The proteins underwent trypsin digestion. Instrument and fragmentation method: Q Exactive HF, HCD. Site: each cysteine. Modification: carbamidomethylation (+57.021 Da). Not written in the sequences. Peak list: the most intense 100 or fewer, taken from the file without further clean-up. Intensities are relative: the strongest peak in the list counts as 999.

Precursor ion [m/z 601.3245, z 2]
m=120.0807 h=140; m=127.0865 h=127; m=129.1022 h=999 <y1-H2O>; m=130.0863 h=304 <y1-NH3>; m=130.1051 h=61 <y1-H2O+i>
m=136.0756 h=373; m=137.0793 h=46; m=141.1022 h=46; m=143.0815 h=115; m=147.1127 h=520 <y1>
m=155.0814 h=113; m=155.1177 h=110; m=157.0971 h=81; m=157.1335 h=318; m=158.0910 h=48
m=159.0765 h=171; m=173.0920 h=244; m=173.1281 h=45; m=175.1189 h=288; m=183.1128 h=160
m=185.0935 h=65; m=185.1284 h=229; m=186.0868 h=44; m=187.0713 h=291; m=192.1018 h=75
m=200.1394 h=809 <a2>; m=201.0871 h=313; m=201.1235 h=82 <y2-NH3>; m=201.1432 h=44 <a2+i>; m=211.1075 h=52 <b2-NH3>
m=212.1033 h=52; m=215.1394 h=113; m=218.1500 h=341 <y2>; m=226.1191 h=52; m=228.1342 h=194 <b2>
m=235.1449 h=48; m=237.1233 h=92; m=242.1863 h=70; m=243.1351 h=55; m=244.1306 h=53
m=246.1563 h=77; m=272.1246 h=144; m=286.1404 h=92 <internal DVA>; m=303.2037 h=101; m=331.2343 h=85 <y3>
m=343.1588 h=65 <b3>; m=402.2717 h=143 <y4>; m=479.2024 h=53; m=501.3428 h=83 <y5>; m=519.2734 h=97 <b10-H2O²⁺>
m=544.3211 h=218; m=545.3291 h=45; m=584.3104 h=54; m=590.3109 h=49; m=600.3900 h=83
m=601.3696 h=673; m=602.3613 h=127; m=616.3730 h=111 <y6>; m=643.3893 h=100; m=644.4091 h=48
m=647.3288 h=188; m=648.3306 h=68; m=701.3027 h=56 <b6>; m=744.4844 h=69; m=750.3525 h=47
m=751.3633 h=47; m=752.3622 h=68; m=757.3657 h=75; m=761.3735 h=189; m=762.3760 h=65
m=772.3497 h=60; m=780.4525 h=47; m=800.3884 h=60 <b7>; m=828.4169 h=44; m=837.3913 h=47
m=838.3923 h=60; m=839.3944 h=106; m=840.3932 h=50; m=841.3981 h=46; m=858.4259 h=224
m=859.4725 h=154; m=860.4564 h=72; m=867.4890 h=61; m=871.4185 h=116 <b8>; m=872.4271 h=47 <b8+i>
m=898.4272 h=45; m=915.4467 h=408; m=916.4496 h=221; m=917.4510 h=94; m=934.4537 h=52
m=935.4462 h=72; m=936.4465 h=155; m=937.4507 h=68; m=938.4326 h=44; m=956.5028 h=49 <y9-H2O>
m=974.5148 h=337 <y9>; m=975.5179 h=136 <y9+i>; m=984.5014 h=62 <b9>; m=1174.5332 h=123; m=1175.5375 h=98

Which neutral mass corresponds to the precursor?
1200.634 Da; that is (m/z − 1.00728) times 2.

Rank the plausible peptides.
NLDDKDVALAK
Chance of being right: 0.99